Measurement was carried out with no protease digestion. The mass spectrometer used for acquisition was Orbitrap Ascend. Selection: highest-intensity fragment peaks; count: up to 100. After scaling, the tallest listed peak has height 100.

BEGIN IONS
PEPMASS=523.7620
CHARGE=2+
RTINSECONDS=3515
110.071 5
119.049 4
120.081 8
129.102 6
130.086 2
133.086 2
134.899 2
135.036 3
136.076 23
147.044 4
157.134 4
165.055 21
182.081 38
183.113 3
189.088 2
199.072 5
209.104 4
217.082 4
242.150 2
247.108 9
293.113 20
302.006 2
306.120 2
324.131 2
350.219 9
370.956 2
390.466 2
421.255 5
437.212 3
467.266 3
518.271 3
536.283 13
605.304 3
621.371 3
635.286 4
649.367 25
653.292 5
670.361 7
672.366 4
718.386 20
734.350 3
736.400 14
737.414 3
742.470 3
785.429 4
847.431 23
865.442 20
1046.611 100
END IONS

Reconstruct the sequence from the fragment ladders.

In neutral form, the 2+ precursor at m/z 523.7620 has a mass of 1045.509 Da.

b series, reading in from the N-terminus, initial value a proton (1.007):
b? 350.219: +349.212 = residues not identified by this step
b? 421.255: +71.036 = A
b? 536.283: +115.028 = D
b? 649.367: +113.084 = L/I
b? 736.400: +87.033 = S
b? 865.442: +129.042 = E
From the final b ion to the whole peptide (MH+ minus water): 163.06 = Y

Sequence with mass gaps: <gap 349.212>ADLSEY. L = Leu or Ile.

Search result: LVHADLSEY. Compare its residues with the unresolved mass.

- LVH: calculated 349.211, observed 349.212
Whole peptide: calculated 1045.508 Da, measured 1045.509.

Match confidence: 99%
Matched peaks: imm. H at 110.071; imm. Y at 136.076; y1 at 182.081; int SE-CO at 189.088; int SE-H2O at 199.072; int HA at 209.104; int SE at 217.082; y2-H2O at 293.113; int HAD at 324.131; b3 at 350.219; b4 at 421.255; int HADL at 437.212; b5-H2O at 518.271; b5 at 536.283; a6 at 621.371; b6 at 649.367; b7-H2O at 718.386; b7 at 736.400; b8-H2O at 847.431; b8 at 865.442